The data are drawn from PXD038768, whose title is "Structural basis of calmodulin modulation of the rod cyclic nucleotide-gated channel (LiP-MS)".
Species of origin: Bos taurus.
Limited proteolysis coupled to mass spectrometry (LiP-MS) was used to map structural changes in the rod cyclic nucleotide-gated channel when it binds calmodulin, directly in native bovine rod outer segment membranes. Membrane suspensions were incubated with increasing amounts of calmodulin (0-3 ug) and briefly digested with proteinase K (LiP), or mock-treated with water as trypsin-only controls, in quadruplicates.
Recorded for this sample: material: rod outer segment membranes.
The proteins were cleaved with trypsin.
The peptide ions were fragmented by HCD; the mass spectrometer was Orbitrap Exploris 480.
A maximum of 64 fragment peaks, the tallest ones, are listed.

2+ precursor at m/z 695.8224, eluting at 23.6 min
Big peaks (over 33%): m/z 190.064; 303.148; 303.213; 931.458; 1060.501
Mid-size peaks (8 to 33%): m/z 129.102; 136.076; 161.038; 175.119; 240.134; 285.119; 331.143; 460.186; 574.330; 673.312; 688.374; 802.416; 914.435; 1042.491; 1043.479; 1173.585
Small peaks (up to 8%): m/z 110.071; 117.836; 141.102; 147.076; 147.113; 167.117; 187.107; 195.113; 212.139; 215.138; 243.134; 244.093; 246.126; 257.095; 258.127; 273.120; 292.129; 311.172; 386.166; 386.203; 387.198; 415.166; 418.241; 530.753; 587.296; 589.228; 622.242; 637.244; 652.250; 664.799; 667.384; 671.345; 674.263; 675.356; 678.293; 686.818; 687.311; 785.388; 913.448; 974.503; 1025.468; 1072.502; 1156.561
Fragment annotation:
175.119 → y1
190.064 → a1
215.138 → int. IE-28
243.134 → int. IE
244.093 → int. EN
303.148 → a2
303.213 → y2
331.143 → b2
386.166 → int. NGVD
418.241 → y3
460.186 → b3
530.753 → y9(2+)
574.330 → y5
587.296 → y10(2+)
589.228 → b4
671.345 → y6-17
686.818 → parent-18(2+)
687.311 → parent-17(2+)
688.374 → y6
785.388 → y7-17
802.416 → y7
913.448 → y8-18
914.435 → y8-17
931.458 → y8
1042.491 → y9-18
1043.479 → y9-17
1060.501 → y9
1156.561 → y10-17
1173.585 → y10
Best candidate: [+57.0215]-C[+57.0215]IEENNGVDKR
Match confidence: 0.45
Competing matches: [+57.0215]-C[+57.0215]LEENNGVDKR, 0.45
Neutral mass: 1389.630 Da